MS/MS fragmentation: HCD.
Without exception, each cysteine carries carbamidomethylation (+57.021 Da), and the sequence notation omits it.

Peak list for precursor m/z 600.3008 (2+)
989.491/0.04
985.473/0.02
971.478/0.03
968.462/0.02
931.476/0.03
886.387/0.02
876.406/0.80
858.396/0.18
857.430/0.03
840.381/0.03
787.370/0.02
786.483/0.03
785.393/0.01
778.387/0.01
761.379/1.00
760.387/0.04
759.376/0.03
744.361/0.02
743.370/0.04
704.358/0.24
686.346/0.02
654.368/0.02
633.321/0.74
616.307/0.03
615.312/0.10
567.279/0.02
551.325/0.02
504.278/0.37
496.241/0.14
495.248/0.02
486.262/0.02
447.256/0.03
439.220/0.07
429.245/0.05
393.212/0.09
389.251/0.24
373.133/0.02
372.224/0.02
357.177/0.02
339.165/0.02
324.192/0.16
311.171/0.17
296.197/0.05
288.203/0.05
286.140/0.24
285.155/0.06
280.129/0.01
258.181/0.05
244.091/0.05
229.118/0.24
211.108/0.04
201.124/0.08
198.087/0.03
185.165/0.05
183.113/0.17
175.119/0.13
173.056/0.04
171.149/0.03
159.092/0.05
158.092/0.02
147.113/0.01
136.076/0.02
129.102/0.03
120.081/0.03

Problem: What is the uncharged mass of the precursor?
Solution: Neutral mass: 1198.587 Da; formula: (m/z − 1.00728) × 2.

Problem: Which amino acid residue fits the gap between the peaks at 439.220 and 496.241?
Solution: A gap of 57.021 fits glycine (G), residue mass 57.021.

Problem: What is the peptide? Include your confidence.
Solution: [-17.0265]-QVLDGAEDTLR
Estimated probability: 0.99
Alternative assignments: none

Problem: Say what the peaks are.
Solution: y1-NH3 at 158.092, int. DG at 173.056, y1 at 175.119, a2 at 183.113, int. LD-CO at 201.124, b2 at 211.108, int. LD at 229.118, int. DGA at 244.091, int. LDG at 286.140, y2 at 288.203, a3 at 296.197, b3 at 324.192, int. LDGA at 357.177, y3-NH3 at 372.224, int. DGAE at 373.133, y3 at 389.251, b4 at 439.220, y9++ at 495.248, b5 at 496.241, y4 at 504.278, b6 at 567.279, y5-H2O at 615.312, y5 at 633.321, y6-H2O at 686.346, y6 at 704.358, y7-H2O at 743.370, y7 at 761.379, y8-H2O at 858.396, y8 at 876.406, y9-H2O at 971.478, y9 at 989.491

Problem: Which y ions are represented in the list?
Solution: y1, y2, y3, y4, y5, y6, y7, y8 and y9.

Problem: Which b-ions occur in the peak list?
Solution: b2, b3, b4, b5 and b6.

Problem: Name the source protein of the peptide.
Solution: Haloacid dehalogenase-like hydrolase domain-containing protein 3 (HDHD3, Q9BSH5), residues 112 to 122.